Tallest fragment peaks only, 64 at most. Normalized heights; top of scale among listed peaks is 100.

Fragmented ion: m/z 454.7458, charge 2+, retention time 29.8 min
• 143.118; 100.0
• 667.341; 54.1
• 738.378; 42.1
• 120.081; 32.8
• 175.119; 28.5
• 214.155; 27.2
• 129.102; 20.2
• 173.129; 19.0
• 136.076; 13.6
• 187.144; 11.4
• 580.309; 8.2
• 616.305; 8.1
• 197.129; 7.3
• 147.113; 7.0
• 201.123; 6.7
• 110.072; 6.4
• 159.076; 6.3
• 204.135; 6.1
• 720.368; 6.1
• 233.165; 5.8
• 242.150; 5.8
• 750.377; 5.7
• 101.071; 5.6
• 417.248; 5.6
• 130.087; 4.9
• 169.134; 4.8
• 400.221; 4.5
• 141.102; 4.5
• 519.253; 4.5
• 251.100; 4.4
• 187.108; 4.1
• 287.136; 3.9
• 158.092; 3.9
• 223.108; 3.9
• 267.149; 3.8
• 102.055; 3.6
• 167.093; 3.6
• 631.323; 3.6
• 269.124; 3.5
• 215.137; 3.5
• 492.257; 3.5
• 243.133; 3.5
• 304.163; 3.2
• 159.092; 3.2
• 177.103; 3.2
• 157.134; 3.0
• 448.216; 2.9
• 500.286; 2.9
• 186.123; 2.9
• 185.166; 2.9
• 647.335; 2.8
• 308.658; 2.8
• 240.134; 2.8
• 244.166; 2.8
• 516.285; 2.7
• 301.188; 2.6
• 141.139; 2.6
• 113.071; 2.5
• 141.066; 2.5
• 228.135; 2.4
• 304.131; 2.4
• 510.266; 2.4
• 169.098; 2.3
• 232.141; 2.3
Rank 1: (cam)-LASYLER [85%]
Mass error: +0.8 ppm | Share of listed intensity explained: 57%
Peak labels:
143.118 → a1
667.341 → y5
738.378 → y6
175.119 → y1
214.155 → a2
136.076 → Y immonium
580.309 → y4
159.076 → internal-AS
720.368 → y6-H2O
242.150 → b2
417.248 → y3
400.221 → y3-NH3
287.136 → y2-NH3
158.092 → y1-NH3
102.055 → E immonium
215.137 → internal-LE-CO
243.133 → internal-LE
304.163 → y2
301.188 → a3
141.066 → internal-AS-H2O

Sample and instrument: Origin (species): Equus caballus. Sample conditions: material: embryo (conceptus). The digesting enzyme was trypsin. Mass spectrometer: Q Exactive HF. Fragmentation method: HCD.